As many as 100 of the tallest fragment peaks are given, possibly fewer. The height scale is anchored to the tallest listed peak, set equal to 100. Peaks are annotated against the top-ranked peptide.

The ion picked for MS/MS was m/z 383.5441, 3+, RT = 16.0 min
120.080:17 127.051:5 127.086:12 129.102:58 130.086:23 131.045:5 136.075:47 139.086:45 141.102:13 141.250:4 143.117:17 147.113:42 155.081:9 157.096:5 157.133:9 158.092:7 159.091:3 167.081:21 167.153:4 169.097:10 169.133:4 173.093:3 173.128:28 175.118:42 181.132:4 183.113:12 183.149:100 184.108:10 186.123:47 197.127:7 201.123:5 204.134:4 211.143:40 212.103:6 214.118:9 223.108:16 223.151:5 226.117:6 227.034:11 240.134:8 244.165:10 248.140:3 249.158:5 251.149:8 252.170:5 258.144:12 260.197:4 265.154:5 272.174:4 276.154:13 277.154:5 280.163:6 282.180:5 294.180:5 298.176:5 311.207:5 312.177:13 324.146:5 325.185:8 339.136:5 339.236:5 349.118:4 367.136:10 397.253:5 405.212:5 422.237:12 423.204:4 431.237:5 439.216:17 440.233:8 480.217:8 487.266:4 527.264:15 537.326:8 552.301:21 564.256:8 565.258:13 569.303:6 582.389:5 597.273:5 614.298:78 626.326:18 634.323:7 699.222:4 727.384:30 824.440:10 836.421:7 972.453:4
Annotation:
175.118  y1 +R
312.177  y2 +H
440.233  y3 +Q
527.264  y4 +S
614.298  y5 +S
727.384  y6 +L
824.440  y7 +P
212.103  b2 +[Carbamidomethyl]-GP
325.185  b3 +L
422.237  b4 +P
158.092  y1-NH3
423.204  y3-NH3
597.273  y5-NH3
184.108  a2
280.163  internal-PLS-H2O
298.176  internal-PLS
Best candidate: [Carbamidomethyl]-GPLPLSSQHR - 0.65 / something unlisted - 0.35
Precursor neutral mass: 1147.610 Da

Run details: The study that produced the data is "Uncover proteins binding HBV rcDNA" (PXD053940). Sample species: Homo sapiens. The protease here was trypsin. Spectra were recorded on Orbitrap Exploris 480 using HCD fragmentation.